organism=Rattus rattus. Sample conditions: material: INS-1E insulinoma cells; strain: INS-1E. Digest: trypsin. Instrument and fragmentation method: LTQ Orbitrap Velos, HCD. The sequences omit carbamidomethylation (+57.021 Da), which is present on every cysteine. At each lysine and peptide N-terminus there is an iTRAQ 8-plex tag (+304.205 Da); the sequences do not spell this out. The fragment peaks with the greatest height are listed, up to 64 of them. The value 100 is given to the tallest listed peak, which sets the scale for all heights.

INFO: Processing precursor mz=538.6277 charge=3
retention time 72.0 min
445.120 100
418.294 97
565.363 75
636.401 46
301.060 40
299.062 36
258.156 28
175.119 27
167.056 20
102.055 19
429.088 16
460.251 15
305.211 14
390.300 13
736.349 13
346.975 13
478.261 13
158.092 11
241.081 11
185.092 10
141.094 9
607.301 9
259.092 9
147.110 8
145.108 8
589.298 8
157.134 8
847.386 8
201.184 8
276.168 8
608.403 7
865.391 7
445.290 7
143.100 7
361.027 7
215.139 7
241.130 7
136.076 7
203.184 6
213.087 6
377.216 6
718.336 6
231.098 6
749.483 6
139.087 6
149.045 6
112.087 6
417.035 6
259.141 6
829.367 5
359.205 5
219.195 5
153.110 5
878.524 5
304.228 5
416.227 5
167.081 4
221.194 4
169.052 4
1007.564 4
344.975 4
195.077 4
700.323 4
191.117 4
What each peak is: 175.119 [y1], 276.168 [y2], 377.216 [y3], 478.261 [y4], 607.301 [y5], 736.349 [y6], 865.391 [y7], 418.294 [b1], 565.363 [b2], 636.401 [b3], 749.483 [b4], 878.524 [b5], 1007.564 [b6], 158.092 [y1-NH3], 258.156 [y2-H2O], 259.141 [y2-NH3], 359.205 [y3-H2O], 460.251 [y4-H2O], 589.298 [y5-H2O], 718.336 [y6-H2O], 847.386 [y7-H2O], 390.300 [a1], 608.403 [a3], 213.087 [internal ET-H2O], 231.098 [internal ET], 241.081 [internal EE-H2O], 259.092 [internal EE], 102.055 [imm(E)], 112.087 [imm(R-NH3)], 305.211 [tag ion]
First choice: LFAIEEETTTR
Confidence: confident
Not ruled out: none
Modified residues: only the fixed ones; Chemical formula: C64[13C]7H116N17[15N]O24; Theoretical neutral mass: 1612.8615 Da; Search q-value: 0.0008; Neutral mass: 1612.861 Da